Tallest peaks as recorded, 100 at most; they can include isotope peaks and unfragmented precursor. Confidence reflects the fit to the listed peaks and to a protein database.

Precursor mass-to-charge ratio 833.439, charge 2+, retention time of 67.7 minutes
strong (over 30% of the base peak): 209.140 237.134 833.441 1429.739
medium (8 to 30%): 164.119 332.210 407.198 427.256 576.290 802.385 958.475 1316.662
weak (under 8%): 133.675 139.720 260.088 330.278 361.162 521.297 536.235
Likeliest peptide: HVLSGTLGVPEHTYR
P(correct): 90%
Formula: C74H116N22O22
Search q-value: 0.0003
Source protein: Thy-1 membrane glycoprotein (Thy1, P01830)
Organism: Rattus norvegicus
Measured neutral mass: 1664.863 Da
Order taken from the database: H1-V2, S4-L7, G8-V9, P10-E11, H12-R15
Marked peaks:
  833.441 prec++
  1429.739 y13
  209.140 a2
  237.134 b2
  1316.662 y12
  802.385 y6
  576.290 y4
  958.475 y8
  332.210 b3-H2O

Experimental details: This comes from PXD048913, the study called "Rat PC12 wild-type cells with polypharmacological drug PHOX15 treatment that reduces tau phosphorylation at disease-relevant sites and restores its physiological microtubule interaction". The analysed material came from Rattus norvegicus. The study tests whether the 2-phenyloxazole compound PHOX15, which inhibits tau aggregation and the tau kinases GSK3β and Cdk5, changes protein levels and phosphorylation in neuronal cells. Neuronally differentiated rat PC12 cells were treated with PHOX15 or DMSO carrier and analysed by label-free proteomics and TiO2-enriched phosphoproteomics. Cleaved with trypsin. The instrument used was Q Exactive.